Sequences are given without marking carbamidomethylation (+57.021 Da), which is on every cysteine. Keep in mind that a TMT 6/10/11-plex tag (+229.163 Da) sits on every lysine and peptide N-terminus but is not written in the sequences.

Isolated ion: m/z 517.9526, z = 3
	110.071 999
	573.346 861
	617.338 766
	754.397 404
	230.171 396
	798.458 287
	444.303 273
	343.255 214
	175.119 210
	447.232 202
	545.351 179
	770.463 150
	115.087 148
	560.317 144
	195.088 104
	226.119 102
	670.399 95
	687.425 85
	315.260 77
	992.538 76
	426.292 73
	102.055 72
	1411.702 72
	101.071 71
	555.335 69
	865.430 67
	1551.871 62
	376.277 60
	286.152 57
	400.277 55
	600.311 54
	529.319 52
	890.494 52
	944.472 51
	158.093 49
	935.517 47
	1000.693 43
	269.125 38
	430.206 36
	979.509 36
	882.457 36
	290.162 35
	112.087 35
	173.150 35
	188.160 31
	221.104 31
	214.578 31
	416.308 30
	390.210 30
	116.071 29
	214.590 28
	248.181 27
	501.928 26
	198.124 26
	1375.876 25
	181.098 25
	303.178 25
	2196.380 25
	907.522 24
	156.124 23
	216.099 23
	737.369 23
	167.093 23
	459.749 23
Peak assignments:
175.119 y1
303.178 y2
390.210 y3
447.232 y4
560.317 y5
617.338 y6
754.397 y7
882.457 y8
979.509 y9
343.255 b1
444.303 b2
573.346 b3
670.399 b4
798.458 b5
935.517 b6
992.538 b7
158.093 y1-NH3
286.152 y2-NH3
430.206 y4-NH3
600.311 y6-NH3
737.369 y7-NH3
865.430 y8-NH3
426.292 b2-H2O
555.335 b3-H2O
459.749 b6-NH3++
315.260 a1
416.308 a2
545.351 a3
770.463 a5
907.522 a6
167.093 internal-HG-CO
195.088 internal-HG
198.124 internal-PQ-CO
216.099 internal-SQ
226.119 internal-PQ
101.071 Q immonium
102.055 E immonium
110.071 H immonium
112.087 R-NH3 immonium
230.171 whole tag
Likeliest peptide: LTEPQHGLGSQR - 99%
Modifications: only the fixed ones
Theoretical neutral mass: 1550.8368 Da
Matched intensity: 86%
Bonds covered: 11 of 11
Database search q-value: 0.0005
Protein's organism: Homo sapiens
Observed mass: 1550.836 Da
Order taken from the database: none

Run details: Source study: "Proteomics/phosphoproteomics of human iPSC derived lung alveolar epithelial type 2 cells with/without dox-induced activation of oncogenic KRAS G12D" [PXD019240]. Sample origin: Homo sapiens. Experimental condition: strain: iPSC line with NKX2-1 GFP and SFTPC tdTomato reporters; material: iPSC-derived alveolar epithelial type 2 cells; genotype: doxycycline-inducible KRAS G12D in AAVS1; extract: whole proteome; tmt mix: doxycycline vs vehicle. Proteolysis: trypsin. Instrument for these spectra: Q Exactive HF-X. The peak lists were processed by MaxQuant, which moves fragments of known charge to their 1+ m/z.